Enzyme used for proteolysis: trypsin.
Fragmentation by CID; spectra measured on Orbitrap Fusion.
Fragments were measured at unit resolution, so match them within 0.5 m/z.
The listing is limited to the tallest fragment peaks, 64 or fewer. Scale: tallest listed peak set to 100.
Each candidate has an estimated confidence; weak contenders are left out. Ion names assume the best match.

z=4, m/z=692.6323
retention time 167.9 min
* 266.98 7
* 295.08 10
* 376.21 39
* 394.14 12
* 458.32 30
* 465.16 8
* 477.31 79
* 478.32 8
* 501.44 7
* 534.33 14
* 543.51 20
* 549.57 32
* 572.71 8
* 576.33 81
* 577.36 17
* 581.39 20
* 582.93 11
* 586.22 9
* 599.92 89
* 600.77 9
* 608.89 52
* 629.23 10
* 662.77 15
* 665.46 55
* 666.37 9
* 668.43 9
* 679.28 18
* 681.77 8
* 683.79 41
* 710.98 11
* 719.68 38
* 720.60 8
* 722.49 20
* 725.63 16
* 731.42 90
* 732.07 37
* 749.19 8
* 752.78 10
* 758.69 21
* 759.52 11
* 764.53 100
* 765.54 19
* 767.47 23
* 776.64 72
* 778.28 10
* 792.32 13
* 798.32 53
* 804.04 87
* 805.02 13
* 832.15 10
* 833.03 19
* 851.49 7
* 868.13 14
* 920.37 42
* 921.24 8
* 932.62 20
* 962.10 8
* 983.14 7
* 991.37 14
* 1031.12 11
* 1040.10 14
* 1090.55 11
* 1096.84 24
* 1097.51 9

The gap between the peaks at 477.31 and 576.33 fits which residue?
A gap of 99.02 fits valine (V), residue mass 99.07.

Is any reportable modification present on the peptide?
Yes, the peptide is modified: a TMT 6/10/11-plex tag on the N-terminus and a TMT 6/10/11-plex tag on K21.

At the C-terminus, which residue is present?
The residue is lysine (K).

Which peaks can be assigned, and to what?
376.21 (y1), 477.31 (y2), 478.32 (y2 M+1), 576.33 (y3), 577.36 (y3 M+1), 581.39 (y9(2+)), 586.22 (b3-NH3), 662.77 (y10(2+)), 665.46 (b10(2+)), 719.68 (y11(2+)), 722.49 (b11(2+)), 731.42 (b4), 776.64 (y12(2+)), 804.04 (b12(2+)), 868.13 (b14(2+)), 932.62 (b15(2+)), 983.14 (b16(2+)), 1031.12 (b17-H2O(2+)), 1040.10 (b17(2+)), 1096.84 (b18(2+))

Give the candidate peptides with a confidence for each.
1. (tmt)-NQMQIASTLLNYGAETNIVTK(tmt) [0.99]

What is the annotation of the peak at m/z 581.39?
m/z: 581.39 | Ion: y9(2+) | Description: the last 9 residues (GAETNIVTK), charge 2+